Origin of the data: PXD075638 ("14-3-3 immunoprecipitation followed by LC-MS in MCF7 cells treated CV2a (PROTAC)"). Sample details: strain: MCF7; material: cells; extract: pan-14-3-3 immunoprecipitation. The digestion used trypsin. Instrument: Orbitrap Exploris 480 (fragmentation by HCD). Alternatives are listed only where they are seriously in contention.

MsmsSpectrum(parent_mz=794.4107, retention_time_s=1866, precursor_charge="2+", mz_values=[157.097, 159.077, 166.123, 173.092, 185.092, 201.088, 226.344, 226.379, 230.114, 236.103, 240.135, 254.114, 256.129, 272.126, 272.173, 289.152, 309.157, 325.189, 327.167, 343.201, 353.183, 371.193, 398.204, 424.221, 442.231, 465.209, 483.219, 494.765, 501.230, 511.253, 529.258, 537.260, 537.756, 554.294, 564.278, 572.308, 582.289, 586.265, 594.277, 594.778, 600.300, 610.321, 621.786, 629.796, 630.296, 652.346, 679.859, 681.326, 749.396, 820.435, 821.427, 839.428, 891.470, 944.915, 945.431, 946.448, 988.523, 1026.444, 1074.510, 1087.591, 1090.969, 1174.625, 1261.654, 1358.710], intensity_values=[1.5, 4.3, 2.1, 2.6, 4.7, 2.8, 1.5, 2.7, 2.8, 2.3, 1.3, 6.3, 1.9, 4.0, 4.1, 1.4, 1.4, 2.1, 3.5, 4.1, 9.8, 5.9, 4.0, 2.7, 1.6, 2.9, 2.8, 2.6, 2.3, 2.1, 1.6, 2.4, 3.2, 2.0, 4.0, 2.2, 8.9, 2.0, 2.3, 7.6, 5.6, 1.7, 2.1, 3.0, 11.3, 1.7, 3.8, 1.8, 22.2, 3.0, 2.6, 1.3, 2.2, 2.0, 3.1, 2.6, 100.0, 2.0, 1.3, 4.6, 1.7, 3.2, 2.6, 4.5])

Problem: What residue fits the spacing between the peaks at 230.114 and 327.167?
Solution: The distance between the peaks is 97.053, which fits the residue mass of proline (P), 97.053.

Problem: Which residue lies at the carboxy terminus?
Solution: Residue: arginine (R).

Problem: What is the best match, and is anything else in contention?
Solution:
* SAAPSSVPAAPPGPEPR | 0.99

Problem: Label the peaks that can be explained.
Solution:
m/z 157.097: int. PS-CO
m/z 159.077: b2
m/z 185.092: int. PS
m/z 230.114: b3
m/z 240.135: int. AAP
m/z 254.114: int. PSS-H2O
m/z 256.129: int. APS
m/z 272.126: int. PSS
m/z 272.173: y2
m/z 309.157: b4-H2O
m/z 327.167: b4
m/z 371.193: int. PSSV
m/z 483.219: b6-H2O
m/z 494.765: y10 2+
m/z 501.230: b6
m/z 572.308: a7
m/z 582.289: b7-H2O
m/z 600.300: b7
m/z 652.346: y6
m/z 679.859: y14 2+
m/z 749.396: y7
m/z 820.435: y8
m/z 839.428: b10
m/z 891.470: y9
m/z 988.523: y10
m/z 1087.591: y11
m/z 1174.625: y12
m/z 1261.654: y13
m/z 1358.710: y14

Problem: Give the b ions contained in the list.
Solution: b2, b3, b4, b6, b7 and b10.

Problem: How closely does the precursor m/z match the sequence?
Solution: Since the calculated m/z is 794.4099, the error works out to +1.0 ppm.

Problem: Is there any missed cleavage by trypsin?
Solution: Missed sites: 0.